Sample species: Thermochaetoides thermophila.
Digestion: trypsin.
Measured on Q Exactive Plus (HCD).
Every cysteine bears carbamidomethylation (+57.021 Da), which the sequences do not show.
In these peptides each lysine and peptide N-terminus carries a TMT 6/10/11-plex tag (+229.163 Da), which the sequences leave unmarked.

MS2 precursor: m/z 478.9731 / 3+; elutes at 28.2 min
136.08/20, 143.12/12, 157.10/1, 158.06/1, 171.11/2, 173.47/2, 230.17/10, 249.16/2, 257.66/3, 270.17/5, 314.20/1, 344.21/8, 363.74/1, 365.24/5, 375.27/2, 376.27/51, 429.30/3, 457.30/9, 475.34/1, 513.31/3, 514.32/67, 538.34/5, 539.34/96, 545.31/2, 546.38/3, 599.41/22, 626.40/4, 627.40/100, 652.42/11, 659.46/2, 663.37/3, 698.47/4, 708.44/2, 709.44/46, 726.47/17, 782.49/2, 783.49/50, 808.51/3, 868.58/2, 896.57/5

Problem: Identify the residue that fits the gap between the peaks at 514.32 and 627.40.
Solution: Observed difference: 113.08. Matching residue: leucine or isoleucine (L/I). Residue mass: 113.08.

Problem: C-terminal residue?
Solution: Lysine, symbol K.

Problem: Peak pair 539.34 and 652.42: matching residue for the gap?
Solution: Gap of 113.08 observed, consistent with residue mass 113.08 for leucine or isoleucine (L/I).

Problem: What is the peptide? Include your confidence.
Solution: NLGLVGLYK
How sure: 99%
Alternatives: n/a

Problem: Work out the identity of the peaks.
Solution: 376.27 [y1], 539.34 [y2], 270.17 [y2++], 652.42 [y3], 709.44 [y4], 808.51 [y5], 344.21 [b1], 457.30 [b2], 514.32 [b3], 627.40 [b4], 726.47 [b5], 783.49 [b6], 896.57 [b7], 429.30 [a2], 599.41 [a4], 698.47 [a5], 868.58 [a7], 143.12 [internal LG-CO], 157.10 [internal VG], 171.11 [internal LG], 136.08 [immonium Y], 230.17 [whole tag]

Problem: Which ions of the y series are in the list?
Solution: y1, y2, y3, y4 and y5.

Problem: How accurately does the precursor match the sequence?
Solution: From the calculated m/z, 478.9743, an error of -2.6 ppm follows.

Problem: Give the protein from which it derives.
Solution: Mitochondrial aspartate-glutamate transporter AGC1 (CTHT_0052990, G0SDU1, Chaetomium thermophilum), residues 494 to 502.

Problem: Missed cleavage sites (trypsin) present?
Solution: No site was missed.